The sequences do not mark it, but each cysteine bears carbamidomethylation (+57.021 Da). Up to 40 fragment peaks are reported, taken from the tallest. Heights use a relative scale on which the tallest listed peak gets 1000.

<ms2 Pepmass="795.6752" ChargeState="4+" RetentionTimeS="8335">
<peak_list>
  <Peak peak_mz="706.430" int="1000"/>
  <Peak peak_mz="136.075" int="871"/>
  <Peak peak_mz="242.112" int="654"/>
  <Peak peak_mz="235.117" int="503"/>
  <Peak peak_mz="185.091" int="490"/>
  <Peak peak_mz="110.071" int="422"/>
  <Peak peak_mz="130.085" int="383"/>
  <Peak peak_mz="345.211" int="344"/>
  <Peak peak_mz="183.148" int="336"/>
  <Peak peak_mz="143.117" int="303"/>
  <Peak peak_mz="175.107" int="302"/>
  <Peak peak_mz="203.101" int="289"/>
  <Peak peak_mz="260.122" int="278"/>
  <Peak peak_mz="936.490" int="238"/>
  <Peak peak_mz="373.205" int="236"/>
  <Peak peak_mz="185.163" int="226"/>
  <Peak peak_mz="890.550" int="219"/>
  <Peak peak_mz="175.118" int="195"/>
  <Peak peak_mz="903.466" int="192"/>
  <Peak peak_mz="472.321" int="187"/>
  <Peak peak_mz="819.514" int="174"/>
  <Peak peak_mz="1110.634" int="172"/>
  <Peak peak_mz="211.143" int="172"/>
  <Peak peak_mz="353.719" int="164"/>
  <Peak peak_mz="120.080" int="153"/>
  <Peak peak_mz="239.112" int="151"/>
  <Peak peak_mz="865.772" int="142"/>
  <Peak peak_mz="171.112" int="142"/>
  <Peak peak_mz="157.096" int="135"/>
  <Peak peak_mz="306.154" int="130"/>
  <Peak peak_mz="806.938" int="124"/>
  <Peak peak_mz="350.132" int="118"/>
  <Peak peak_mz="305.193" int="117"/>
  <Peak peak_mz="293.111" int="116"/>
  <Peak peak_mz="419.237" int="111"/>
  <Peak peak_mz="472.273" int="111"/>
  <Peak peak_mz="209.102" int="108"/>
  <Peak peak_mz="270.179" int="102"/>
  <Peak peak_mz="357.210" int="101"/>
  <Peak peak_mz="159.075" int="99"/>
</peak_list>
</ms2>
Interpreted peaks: 175.12 = y1 +R; 472.32 = y4 +AIL; 305.19 = y5++ +H; 706.43 = y6 +P; 353.72 = y6++; 819.51 = y7 +L; 890.55 = y8 +A; 1110.63 = y10 +GY; 806.94 = y14++; 865.77 = y24+++; 936.49 = y26+++ +VL; 203.10 = b2 +TT; 260.12 = b3 +G; 373.21 = b4 +I; 472.27 = b5 +V; 185.09 = b2-H2O; 242.11 = b3-H2O; 175.11 = a2; 345.21 = a4; 143.12 = GI-CO internal; 157.10 = GV internal; 159.08 = TG internal; 171.11 = GI internal; 183.15 = PI-CO internal; 209.10 = HA internal; 211.14 = PI internal; 235.12 = PH internal; 239.11 = TH internal; 270.18 = GIV internal; 293.11 = YE internal; 306.15 = PHA internal; 350.13 = YEG internal; 419.24 = ALPH internal; 110.07 = imm(H); 136.08 = imm(Y)
Leading candidate: TTGIVLDTGDGVTHTVPIYEGYALPHAILR
How sure: 0.90
Formula: C144H227N37O44 | Calculated monoisotopic mass: 3178.6663 Da | Bonds covered: 13 of 29 | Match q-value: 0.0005 | Source protein: Actin, putative (bma-act-5, A0A0K0JJB8) | Protein positions: 149-178 | Organism: Brugia malayi | Observed mass: 3178.672 Da

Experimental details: Sample source (organism): Brugia malayi. Worm lysis in SDS/DTT, FASP trypsin digestion, optional Fbs1-GYR N-glycopeptide enrichment, PNGase F deglycosylation in 18O water; nanoLC C18 (Aurora 25 cm) 180 min gradient, Q Exactive, top-10 stepped-energy HCD, technical triplicates. Experimental condition: material: microfilariae; time: microfilariae; treatment: PNGase F deglycosylation in 18O water; extract: total tryptic peptides (no enrichment). The enzyme used for digestion was trypsin. How were the spectra acquired? On Q Exactive, using HCD.